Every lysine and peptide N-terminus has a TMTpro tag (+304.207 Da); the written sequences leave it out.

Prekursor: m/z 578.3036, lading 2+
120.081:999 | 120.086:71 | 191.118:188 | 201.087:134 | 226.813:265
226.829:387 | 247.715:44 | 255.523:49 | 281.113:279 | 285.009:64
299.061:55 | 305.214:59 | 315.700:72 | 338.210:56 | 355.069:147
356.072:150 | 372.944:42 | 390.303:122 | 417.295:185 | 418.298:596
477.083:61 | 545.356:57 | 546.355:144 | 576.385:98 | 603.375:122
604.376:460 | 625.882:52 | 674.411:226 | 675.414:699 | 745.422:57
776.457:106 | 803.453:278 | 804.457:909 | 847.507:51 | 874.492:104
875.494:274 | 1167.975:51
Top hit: IWAEAFD 0.95
Error: -0.5 ppm | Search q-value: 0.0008 | Source protein: Phenol 2-monooxygenase (Bd2437, Q6MKF7) | Protein positions: 234-240 | Precursor neutral mass: 1154.593 Da
Peak labels: imm. F 120.08 | b(4) 804.46 | b(3) 675.41 | b(1) 418.30 | b(2) 604.38 | y(2) 281.11 | b(5) 875.49 | internal AE 201.09 | a(1) 390.30 | a(4) 776.46 | a(2) 576.39 | tag ion 305.21

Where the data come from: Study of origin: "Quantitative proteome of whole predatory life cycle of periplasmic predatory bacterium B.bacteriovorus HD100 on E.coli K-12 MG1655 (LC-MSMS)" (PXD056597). Derived from Bdellovibrio bacteriovorus HD100. The peptides come from proteins digested with trypsin. Acquisition was done on Orbitrap Fusion Lumos.